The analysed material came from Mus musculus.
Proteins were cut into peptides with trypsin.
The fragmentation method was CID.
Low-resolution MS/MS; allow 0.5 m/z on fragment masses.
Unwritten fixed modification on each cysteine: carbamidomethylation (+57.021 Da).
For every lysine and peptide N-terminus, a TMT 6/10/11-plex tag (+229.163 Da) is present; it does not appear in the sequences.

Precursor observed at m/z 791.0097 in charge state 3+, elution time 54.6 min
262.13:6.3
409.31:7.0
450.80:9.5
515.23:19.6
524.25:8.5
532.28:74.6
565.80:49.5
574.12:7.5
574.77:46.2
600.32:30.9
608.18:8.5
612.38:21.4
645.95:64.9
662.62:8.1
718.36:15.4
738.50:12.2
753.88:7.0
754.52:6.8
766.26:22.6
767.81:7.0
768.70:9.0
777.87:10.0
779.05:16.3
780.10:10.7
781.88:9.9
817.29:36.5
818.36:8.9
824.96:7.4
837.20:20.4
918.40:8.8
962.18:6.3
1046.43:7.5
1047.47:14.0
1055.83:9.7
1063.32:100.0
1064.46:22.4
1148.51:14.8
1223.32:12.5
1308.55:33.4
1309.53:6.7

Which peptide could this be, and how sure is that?
SCQLVTETCPEGGDCGESR
Assignment confidence: secure

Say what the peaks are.
262.13 y2
608.18 y5
837.20 y8
1063.32 y10
532.28 y10^2
1223.32 y11
612.38 y11^2
662.62 y12^2
777.87 y14^2
817.29 b5
409.31 b5^2
918.40 b6
1047.47 b7
1148.51 b8
574.77 b8^2
1308.55 b9
767.81 b11^2
824.96 b13^2
962.18 b15^2
1055.83 b17^2
768.70 y14-H2O^2
645.95 b9-H2O^2
718.36 b4 or y13-H2O^2
818.36 b5+i
1064.46 y10+i
1309.53 b9+i